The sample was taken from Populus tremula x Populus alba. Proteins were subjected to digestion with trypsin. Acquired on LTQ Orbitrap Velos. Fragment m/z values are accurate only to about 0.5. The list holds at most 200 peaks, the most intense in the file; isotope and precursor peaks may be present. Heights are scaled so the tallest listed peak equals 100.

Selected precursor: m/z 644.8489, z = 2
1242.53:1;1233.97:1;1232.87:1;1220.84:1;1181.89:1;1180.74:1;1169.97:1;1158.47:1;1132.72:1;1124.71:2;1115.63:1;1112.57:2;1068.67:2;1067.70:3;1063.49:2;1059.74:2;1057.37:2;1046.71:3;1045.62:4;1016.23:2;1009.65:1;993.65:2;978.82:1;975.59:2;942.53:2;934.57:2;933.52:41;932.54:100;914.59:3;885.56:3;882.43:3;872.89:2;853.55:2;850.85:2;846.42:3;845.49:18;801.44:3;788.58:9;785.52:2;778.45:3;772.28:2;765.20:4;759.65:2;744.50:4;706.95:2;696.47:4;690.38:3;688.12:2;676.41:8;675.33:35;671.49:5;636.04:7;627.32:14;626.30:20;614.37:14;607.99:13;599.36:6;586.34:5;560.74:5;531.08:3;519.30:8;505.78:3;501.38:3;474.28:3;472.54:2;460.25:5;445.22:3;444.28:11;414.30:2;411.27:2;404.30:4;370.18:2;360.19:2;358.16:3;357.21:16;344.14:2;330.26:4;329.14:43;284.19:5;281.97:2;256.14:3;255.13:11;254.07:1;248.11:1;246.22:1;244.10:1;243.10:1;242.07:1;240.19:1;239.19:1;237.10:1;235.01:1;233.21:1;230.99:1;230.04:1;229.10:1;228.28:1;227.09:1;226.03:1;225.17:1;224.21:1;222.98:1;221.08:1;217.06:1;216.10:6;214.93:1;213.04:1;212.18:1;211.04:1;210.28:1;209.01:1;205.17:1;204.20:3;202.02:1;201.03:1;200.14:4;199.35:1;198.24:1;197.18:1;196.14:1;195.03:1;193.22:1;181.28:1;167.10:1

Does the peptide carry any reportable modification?
Yes, the peptide is modified: carbamidomethylation on the N-terminus.

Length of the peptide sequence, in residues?
Its length is 12 residues.

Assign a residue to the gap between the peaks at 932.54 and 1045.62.
The gap equals 113.08 and corresponds to leucine or isoleucine (L/I), which has a residue mass of 113.08.

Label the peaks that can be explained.
204.20 y2 +GK, 404.30 y4 +SI, 519.30 y5 +D, 675.33 y7 +GV, 788.58 y8 +I, 845.49 y9 +G, 932.54 y10 +S, 1045.62 y11 +I, 357.21 b2 +(cam)-WI, 444.28 b3 +S, 614.37 b5 +GI, 671.49 b6 +G, 885.56 b8 +VD, 914.59 y10-H2O, 1067.70 b10-H2O, 216.10 a1, 329.14 a2, 586.34 a5, 636.04 prec-H2O 2+, 358.16 b2 M+1, 445.22 b3 M+1, 676.41 y7 M+1, 846.42 y9 M+1, 933.52 y10 M+1, 1046.71 y11 M+1, 1068.67 b10-H2O M+1

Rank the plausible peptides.
(cam)-WISGIGVDSIGK
P(correct): 90%

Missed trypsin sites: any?
Zero.

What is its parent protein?
Uncharacterized protein (D5086_020631, A0ACC4BLY2), residues 449 to 460 (other genes whose proteins hold it: 1).